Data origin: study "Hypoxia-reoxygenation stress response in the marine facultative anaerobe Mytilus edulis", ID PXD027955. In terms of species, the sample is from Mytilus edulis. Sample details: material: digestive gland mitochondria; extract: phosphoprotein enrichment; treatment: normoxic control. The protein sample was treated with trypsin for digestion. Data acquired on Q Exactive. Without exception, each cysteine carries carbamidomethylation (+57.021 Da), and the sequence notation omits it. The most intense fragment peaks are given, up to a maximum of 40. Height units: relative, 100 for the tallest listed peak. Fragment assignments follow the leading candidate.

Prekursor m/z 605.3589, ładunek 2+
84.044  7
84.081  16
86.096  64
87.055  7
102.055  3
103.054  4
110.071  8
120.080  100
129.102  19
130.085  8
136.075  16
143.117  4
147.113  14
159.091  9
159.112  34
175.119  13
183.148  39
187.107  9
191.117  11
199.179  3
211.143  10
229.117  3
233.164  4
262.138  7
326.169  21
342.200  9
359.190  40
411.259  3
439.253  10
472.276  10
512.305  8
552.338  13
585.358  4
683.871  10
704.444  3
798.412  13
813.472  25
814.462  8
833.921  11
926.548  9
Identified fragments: 84.081 imm K-NH3, 86.096 imm L/I, 129.102 y1-H2O, 130.085 y1-NH3, 147.113 y1, 159.112 a2, 187.107 b2, 262.138 y2, 326.169 int PID, 342.200 int IDL, 359.190 y3, 439.253 int PIDL, 472.276 y4, 512.305 y9^2, 552.338 int PIDLL, 585.358 y5, 813.472 y7, 926.548 y8
Top candidate: SVPIDLLLPDK
How sure: secure
Modified residues: none | Elemental formula: C56H96N12O17 | Bond coverage: 8 of 10 | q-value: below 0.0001 | Organism: Mytilus edulis | Precursor neutral mass: 1208.703 Da | Order taken from the database: S1-V2, D5-L6